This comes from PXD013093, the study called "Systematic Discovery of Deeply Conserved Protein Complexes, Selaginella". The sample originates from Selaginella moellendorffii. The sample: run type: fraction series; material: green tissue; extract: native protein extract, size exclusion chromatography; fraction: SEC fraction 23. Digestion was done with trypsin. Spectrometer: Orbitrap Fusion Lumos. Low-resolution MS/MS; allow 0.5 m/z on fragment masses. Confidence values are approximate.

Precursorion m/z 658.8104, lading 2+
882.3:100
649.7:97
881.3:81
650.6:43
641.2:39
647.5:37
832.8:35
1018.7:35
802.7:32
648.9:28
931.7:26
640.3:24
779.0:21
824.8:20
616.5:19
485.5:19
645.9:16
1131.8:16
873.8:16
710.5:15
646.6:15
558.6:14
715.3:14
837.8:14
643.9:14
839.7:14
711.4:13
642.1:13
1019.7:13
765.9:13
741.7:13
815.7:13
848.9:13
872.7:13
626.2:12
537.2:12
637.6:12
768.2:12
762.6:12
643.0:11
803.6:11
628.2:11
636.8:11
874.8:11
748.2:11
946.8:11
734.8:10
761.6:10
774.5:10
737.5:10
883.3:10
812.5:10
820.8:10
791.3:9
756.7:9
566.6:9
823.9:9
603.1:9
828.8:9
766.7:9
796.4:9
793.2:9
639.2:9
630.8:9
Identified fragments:
485.5	y3
616.5	y4
649.7	precursor-H2O²⁺
802.7	y5
803.6	y5+i
832.8	b7
931.7	y6
1018.7	y7
1019.7	y7+i
1131.8	y8
Rank 1: ANLSEWMYFR
Probability: 98%
Bond coverage: 6 of 9
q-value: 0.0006